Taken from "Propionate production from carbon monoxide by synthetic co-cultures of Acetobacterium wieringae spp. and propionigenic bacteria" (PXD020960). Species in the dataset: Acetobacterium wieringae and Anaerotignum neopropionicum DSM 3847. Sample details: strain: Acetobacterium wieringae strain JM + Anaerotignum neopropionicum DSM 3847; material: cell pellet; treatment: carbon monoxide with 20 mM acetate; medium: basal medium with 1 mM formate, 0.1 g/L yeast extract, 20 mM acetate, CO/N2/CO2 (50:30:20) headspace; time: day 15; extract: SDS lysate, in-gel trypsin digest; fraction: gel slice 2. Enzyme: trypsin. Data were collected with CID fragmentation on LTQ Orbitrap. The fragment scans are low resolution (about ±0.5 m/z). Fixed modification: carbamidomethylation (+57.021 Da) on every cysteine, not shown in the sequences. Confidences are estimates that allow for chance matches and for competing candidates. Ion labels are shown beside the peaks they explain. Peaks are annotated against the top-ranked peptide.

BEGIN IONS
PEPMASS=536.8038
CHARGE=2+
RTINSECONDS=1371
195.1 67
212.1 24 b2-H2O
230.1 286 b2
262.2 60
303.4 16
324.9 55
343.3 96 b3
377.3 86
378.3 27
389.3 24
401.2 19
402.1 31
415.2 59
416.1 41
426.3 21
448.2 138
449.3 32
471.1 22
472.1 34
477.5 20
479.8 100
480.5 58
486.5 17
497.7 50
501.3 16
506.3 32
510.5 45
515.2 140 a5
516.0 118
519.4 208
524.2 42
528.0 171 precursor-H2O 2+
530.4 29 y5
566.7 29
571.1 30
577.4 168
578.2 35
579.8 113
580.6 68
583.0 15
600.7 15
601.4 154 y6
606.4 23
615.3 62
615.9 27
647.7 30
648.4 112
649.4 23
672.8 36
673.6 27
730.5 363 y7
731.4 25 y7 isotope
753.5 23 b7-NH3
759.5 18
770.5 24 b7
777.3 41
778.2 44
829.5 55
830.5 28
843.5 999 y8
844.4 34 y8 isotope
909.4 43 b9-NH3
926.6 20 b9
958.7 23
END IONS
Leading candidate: TQLEANLGVK - 99%
PTMs: none; Elemental formula: C46H81N13O16; Share of listed intensity explained: 50%; Cleavages seen: 6 of 9; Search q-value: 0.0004; Protein match: R-phenyllactate dehydratase beta subunit (fldC, A0A136WEH2); Protein's organism: Anaerotignum neopropionicum; Order taken from the database: T1-Q2, N6-L7, G8-V9